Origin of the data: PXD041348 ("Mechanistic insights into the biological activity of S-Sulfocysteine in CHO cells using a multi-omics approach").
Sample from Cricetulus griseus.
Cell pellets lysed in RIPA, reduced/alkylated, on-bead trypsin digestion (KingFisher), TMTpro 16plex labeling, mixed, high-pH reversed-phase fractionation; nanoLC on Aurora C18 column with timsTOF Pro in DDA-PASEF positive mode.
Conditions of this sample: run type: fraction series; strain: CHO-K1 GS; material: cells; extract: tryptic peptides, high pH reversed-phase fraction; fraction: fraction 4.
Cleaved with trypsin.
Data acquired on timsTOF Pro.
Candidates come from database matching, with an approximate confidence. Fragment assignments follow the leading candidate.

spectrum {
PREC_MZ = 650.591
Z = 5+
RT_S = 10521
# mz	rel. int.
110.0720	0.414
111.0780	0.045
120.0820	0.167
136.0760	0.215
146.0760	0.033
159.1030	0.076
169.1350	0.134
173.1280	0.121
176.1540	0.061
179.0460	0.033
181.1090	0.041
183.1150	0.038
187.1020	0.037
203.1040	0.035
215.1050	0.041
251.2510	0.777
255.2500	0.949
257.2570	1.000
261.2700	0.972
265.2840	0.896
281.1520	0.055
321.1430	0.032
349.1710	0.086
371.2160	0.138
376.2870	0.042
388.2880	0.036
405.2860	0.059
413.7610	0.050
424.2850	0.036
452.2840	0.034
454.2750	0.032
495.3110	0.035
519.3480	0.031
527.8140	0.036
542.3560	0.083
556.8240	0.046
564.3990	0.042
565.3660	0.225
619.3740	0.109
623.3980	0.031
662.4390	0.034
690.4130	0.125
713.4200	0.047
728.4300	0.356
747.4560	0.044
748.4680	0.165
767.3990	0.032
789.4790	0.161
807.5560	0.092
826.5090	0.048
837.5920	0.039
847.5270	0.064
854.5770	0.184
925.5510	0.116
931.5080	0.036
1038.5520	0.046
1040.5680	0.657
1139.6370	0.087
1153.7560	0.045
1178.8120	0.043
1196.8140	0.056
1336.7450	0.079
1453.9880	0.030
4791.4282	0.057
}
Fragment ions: 1196.8140 y_5, 371.2160 b_4++, 925.5510 b_6, 1040.5680 b_7, 1139.6370 b_8, 1178.8120 y_5-H2O, 454.2750 b_6-H2O++, 376.2870 a_1, 110.0720 immonium H
Potential peptides:
1. (tmtpro)-VHAELADVLTEAVVDSVLSIK(tmtpro)K(tmtpro) - 0.60
Measured neutral mass: 3247.919 Da